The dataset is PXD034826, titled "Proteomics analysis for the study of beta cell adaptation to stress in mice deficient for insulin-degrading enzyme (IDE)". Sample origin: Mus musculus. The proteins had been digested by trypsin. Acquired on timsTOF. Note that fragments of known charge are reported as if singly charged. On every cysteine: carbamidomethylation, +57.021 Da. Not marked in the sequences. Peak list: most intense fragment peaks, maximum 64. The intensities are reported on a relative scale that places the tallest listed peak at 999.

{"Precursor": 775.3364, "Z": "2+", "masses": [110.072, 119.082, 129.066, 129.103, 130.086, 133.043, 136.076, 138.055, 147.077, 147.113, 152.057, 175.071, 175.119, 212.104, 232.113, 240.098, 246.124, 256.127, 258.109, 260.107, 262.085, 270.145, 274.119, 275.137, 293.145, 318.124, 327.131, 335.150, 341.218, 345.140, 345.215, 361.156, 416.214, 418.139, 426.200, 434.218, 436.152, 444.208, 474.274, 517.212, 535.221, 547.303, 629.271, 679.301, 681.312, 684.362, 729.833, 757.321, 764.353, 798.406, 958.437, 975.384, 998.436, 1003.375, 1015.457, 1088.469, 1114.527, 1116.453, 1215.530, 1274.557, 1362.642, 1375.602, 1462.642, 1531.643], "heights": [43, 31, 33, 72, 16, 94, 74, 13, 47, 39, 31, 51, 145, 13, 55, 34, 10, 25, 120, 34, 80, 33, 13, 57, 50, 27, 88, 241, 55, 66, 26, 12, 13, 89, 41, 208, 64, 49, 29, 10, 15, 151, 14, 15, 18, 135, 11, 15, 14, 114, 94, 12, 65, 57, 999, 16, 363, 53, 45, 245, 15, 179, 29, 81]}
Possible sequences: {"SSTCVGCNHLVCR": 0.99}
Molecular formula: C59H100N22O21S3
Calculated mass: 1548.6596 Da
Error: -0.8 ppm
Intensity explained: 79%
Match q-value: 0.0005
Protein's organism: Mus musculus
Precursor neutral mass: 1548.658 Da
Peaks accounted for: 110.072 (immonium H), 133.043 (immonium C(cam)), 147.077 (a2), 175.071 (b2), 175.119 (y1), 232.113 (internal CV-CO), 258.109 (b3-H2O), 260.107 (internal CV), 262.085 (internal TC), 318.124 (y2-NH3), 335.150 (y2), 361.156 (internal TCV), 418.139 (b4-H2O), 434.218 (y3), 436.152 (b4), 517.212 (b5-H2O), 535.221 (b5), 547.303 (y4), 629.271 (y10-NH3++), 679.301 (y11-H2O++), 684.362 (y5), 798.406 (y6), 958.437 (y7), 975.384 (a9), 998.436 (y8-NH3), 1003.375 (b9), 1015.457 (y8), 1088.469 (a10), 1114.527 (y9), 1116.453 (b10), 1215.530 (b11), 1274.557 (y10), 1375.602 (y11), 1462.642 (y12)